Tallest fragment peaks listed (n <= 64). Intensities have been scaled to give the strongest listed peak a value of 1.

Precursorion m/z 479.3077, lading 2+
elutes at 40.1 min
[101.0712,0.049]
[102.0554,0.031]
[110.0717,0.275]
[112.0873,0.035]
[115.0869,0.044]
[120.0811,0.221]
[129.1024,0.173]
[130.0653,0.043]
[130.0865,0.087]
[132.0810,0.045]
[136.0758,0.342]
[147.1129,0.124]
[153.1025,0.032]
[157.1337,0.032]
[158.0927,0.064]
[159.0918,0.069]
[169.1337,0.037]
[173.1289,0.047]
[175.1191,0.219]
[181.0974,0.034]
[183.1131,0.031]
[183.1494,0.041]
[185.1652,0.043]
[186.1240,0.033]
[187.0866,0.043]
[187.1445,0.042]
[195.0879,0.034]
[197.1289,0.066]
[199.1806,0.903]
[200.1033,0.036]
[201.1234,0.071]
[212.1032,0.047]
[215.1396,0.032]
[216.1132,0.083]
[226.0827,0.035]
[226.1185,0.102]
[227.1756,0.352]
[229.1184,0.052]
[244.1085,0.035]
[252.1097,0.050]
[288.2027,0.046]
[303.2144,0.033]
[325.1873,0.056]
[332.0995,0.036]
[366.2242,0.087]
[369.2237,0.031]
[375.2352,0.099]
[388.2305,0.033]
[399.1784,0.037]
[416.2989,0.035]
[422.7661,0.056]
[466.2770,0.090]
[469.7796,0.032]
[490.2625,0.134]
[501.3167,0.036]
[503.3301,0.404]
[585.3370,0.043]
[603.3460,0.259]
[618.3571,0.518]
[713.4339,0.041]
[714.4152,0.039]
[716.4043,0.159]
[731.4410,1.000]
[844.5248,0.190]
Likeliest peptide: LLLDSLRK (confidence 99%)
PTMs: none; Monoisotopic mass: 956.6019 Da; Share of listed intensity explained: 56%; Bonds covered: 7 of 7; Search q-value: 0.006; Organism: Homo sapiens; Measured neutral mass: 956.601 Da; Residues the ladder does not order: none
Assigned peaks: 112.09 [immonium R-NH3] | 129.10 [y1-H2O] | 130.09 [y1-NH3] | 147.11 [y1] | 173.13 [int. SL-CO] | 183.11 [int. SL-H2O] | 199.18 [a2] | 201.12 [int. SL] | 227.18 [b2] | 229.12 [int. LD] | 303.21 [y2] | 366.22 [y6^2] | 416.30 [y3] | 422.77 [y7^2] | 503.33 [y4] | 618.36 [y5] | 713.43 [y6-H2O] | 714.42 [y6-NH3] | 731.44 [y6] | 844.52 [y7]

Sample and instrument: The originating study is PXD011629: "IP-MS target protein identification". Sample conditions: material: SDS-PAGE gel band of immunoprecipitate; treatment: immunoprecipitation with monoclonal antibody; extract: antibody pull-down, in-gel digest. enzyme=trypsin. Peptides were fragmented with HCD.